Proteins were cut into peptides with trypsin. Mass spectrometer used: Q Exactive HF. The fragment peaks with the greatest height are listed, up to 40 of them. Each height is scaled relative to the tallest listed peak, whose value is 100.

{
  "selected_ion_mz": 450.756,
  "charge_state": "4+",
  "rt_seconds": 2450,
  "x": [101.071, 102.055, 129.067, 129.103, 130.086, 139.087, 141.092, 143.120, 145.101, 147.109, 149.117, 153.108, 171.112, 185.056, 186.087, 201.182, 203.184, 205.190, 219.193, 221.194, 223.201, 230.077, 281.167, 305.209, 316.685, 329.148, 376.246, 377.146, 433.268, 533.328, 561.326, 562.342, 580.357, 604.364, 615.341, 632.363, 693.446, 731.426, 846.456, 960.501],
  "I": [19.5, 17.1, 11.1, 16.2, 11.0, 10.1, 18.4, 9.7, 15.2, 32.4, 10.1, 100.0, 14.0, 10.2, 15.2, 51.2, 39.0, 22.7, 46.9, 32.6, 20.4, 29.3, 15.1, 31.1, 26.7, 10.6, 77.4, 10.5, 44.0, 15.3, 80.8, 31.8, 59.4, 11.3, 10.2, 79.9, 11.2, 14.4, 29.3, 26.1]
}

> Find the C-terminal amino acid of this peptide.
That is lysine (K).

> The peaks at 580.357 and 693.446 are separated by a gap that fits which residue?
Spacing 113.089 -> leucine or isoleucine (L/I), residue mass 113.084.

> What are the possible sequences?
[+304.2054]-AGQAVDNFIEK[+304.2054]
Conf.: 99%
Alternatives: nothing close

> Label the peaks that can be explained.
101.071: immonium Q, 102.055: immonium E, 171.112: internal AV, 186.087: internal GQ, 230.077: internal DN, 305.209: cleaved tag, 376.246: b1, 377.146: internal DNF, 433.268: b2, 533.328: a3, 561.326: b3, 562.342: y2-H2O, 580.357: y2, 604.364: a4, 615.341: b4-NH3, 632.363: b4, 693.446: y3, 731.426: b5, 846.456: b6, 960.501: b7

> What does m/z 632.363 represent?
The peak at m/z 632.363 comes from b4, that is, the first 4 residues (AGQA), charge 1+.

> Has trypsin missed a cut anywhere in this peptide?
Count: 0.

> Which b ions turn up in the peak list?
b1, b2, b3, b4, b5, b6 and b7.

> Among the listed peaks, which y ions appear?
y2 and y3.